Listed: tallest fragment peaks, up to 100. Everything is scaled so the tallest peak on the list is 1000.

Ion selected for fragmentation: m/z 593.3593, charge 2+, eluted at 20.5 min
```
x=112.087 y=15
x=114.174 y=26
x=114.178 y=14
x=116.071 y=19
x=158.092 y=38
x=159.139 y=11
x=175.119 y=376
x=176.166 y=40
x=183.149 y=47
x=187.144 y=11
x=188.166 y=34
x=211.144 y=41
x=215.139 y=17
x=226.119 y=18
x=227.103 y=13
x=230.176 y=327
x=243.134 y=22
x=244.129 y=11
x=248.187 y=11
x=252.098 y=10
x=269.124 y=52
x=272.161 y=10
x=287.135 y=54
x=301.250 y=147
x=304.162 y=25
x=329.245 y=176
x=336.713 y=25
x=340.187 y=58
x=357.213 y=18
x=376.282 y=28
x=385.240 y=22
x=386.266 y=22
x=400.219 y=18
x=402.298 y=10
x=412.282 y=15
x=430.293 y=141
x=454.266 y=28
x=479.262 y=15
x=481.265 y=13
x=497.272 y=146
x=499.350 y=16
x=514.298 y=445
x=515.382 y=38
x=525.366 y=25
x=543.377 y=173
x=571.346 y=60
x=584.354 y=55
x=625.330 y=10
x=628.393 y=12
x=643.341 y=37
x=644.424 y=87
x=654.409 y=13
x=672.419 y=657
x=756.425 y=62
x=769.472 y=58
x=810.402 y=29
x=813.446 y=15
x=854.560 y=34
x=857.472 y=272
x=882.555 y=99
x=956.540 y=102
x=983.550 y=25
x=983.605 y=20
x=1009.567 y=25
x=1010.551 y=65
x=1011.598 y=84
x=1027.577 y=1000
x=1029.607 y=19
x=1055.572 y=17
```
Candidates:
  (+229.16)-VTLEPLER | 0.99
Chemical formula: C50[13C]4H93N12[15N]O16; Calculated mass: 1184.6968 Da; Precursor error: +6.1 ppm; Share of listed intensity explained: 62%; Bonds covered: 7 of 7; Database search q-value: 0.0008; Neutral mass: 1184.704 Da
Assigned peaks: imm. R-NH3 at 112.09; y1-NH3 at 158.09; y1 at 175.12; int(PL-CO) at 183.15; int(TL-CO) at 187.14; int(PL) at 211.14; int(TL) at 215.14; int(EP) at 227.10; int(LE) at 243.13; y2-NH3 at 287.14; a1 at 301.25; y2 at 304.16; b1 at 329.25; int(LEP) at 340.19; y3-NH3 at 400.22; a2 at 402.30; b2-H2O at 412.28; b2 at 430.29; y4-NH3 at 497.27; y4 at 514.30; a3 at 515.38; b3-H2O at 525.37; b3 at 543.38; precursor-H2O^2+ at 584.35; y5-H2O at 625.33; y5 at 643.34; a4 at 644.42; b4-H2O at 654.41; b4 at 672.42; y6 at 756.43; b5 at 769.47; a6 at 854.56; y7 at 857.47; b6 at 882.56; a7 at 983.61; b7 at 1011.60

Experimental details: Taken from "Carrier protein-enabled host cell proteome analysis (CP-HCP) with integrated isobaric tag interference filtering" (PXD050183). This sample is of Escherichia coli origin. DH5-alpha E. coli grown in LB, lysed, trypsin-digested, TMT-labelled and multiplexed with varying carrier proteome and BSA; analysed on Orbitrap Fusion by data-dependent MS2 or SPS-MS3 with real-time search. Sample details: strain: DH5-alpha; material: cell lysate digest; medium: LB broth. Proteins were subjected to digestion with trypsin. Data were collected with HCD fragmentation on Orbitrap Fusion.